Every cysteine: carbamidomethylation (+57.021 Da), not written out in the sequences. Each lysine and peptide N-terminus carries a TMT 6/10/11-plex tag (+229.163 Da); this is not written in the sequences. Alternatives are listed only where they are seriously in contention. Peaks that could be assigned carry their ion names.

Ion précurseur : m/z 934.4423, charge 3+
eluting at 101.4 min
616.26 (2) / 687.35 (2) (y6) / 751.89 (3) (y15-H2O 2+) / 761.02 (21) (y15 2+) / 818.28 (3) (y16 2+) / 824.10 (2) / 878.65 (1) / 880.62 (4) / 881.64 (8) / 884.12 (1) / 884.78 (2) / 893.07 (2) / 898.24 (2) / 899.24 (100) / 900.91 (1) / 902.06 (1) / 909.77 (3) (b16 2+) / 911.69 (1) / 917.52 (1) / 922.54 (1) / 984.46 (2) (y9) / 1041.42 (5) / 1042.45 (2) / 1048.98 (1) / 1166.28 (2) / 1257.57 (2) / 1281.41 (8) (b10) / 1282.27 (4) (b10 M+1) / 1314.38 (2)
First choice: TAGEDCSSEDPPDGLGPSLAEQALR, probability 0.90
Elemental formula: C112[13C]4H186N31[15N]O46S
Calculated monoisotopic mass: 2800.3024 Da
Backbone bonds with an ion: 4 of 24
From protein: GrpE protein homolog 2, mitochondrial (Grpel2, O88396)
Precursor neutral mass: 2800.305 Da
Order not shown by the fragments: T1-E9, P11-G16, P17-L19, A20-R25

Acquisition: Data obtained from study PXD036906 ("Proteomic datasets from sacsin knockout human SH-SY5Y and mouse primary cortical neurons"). This one is from Mus musculus. The protein sample was treated with trypsin for digestion. Precursors were fragmented using CID. Fragment m/z values are accurate only to about 0.5.